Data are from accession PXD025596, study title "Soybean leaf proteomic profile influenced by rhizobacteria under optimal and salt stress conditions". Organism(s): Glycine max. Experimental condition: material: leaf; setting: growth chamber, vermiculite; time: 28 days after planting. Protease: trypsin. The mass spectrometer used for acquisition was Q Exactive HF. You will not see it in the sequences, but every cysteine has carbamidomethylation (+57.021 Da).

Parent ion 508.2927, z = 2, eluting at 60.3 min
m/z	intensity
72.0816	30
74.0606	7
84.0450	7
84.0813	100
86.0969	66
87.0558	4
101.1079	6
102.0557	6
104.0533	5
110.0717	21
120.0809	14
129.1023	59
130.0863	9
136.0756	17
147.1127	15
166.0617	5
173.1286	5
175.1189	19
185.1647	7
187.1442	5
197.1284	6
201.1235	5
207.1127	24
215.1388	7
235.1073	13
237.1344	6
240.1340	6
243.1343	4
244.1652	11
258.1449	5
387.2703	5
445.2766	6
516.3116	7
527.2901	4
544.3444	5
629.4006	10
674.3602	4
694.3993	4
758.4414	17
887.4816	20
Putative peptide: KEELEVLR
Certainty: 99%
Monoisotopic mass: 1014.5710 Da
Backbone bonds with an ion: 6 of 7
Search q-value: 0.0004
Marked peaks: 72.0816 imm. V; 84.0450 imm. E-H2O; 84.0813 imm. K-NH3; 86.0969 imm. L/I; 101.1079 a1; 102.0557 imm. E; 175.1189 y1; 240.1340 b2-H2O; 258.1449 b2; 387.2703 y3; 516.3116 y4; 629.4006 y5; 758.4414 y6; 887.4816 y7